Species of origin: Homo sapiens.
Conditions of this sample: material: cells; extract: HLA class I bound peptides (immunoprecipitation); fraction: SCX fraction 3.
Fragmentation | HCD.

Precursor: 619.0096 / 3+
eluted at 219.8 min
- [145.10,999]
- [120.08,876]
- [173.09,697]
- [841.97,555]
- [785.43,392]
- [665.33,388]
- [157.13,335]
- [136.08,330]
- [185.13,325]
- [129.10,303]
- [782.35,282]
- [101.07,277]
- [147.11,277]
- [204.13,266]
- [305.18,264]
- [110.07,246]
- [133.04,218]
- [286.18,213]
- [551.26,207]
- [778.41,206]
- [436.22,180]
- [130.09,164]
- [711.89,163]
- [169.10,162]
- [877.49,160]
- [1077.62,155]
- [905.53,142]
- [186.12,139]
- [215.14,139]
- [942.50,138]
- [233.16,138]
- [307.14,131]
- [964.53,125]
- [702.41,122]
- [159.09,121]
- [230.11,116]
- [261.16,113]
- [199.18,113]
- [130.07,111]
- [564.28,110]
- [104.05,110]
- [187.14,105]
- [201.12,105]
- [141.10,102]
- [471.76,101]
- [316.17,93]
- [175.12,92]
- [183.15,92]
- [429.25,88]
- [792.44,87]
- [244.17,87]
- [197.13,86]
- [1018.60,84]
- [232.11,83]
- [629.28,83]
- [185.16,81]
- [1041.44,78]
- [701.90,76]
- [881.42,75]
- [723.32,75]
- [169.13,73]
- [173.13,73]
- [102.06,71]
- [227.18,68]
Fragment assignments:
145.10  a2
120.08  imm F
173.09  b2
841.97  y14(2+)
785.43  y13(2+)
665.33  y6
157.13  internal-AL-28
185.13  internal-AL
129.10  y1-18
101.07  imm Q
147.11  y1
204.13  y2
305.18  y3
286.18  b3
778.41  y7
436.22  y4
130.09  y1-17
711.89  y12(2+)
877.49  y15(2+)
1077.62  b9
186.12  y2-18
215.14  internal-IT
233.16  internal-LF-28
964.53  b8
702.41  b12-17(2+)+i
230.11  internal-TQ
261.16  internal-LF
199.18  internal-LI-28
564.28  y5
104.05  imm M
187.14  internal-IT-28
197.13  internal-IT-18
701.90  b12-17(2+)
227.18  internal-LI
Interpretation: TALFIRDFLITQMTGK
How sure: near certain
Close rivals: none in contention
Elemental formula: C85H139N21O23S
Backbone bonds with an ion: 12 of 15
Protein match: Large ribosomal subunit protein mL44 (MRPL44, Q9H9J2)
Protein positions: 211-226
Species: Homo sapiens
Measured neutral mass: 1854.007 Da
Order not fixed by the main ion series: I5-F8